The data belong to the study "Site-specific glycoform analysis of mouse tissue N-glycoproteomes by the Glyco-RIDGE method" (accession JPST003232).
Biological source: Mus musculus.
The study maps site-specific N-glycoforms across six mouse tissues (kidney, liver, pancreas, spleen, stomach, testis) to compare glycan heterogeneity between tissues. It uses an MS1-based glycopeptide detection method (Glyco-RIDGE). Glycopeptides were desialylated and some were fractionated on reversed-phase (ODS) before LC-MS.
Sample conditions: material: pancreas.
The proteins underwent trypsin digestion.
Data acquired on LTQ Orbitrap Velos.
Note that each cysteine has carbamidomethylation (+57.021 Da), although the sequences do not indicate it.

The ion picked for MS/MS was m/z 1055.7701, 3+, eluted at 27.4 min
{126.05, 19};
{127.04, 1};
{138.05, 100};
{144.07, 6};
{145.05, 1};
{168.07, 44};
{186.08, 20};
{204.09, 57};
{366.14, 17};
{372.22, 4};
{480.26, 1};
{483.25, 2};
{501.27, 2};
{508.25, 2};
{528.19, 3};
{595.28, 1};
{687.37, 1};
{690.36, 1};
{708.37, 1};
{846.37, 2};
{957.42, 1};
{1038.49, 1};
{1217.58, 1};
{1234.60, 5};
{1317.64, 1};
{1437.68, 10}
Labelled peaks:
m/z 372.22: y3 +PQK
m/z 501.27: y4 +E
m/z 687.37: y6 +SV
m/z 483.25: y4-18
m/z 846.37: b8-17
m/z 138.05: HexNAc fragment oxonium
m/z 144.07: HexNAc fragment oxonium
m/z 168.07: HexNAc-2H2O oxonium
m/z 186.08: HexNAc-H2O oxonium
m/z 204.09: HexNAc oxonium
m/z 366.14: HexHexNAc oxonium
m/z 528.19: Hex2HexNAc oxonium
m/z 1234.60: Y0
m/z 1437.68: Y1
Ranked matches:
1. FANNTSVEPQK carrying about 1931 Da of N-glycan of unsettled composition (0.90)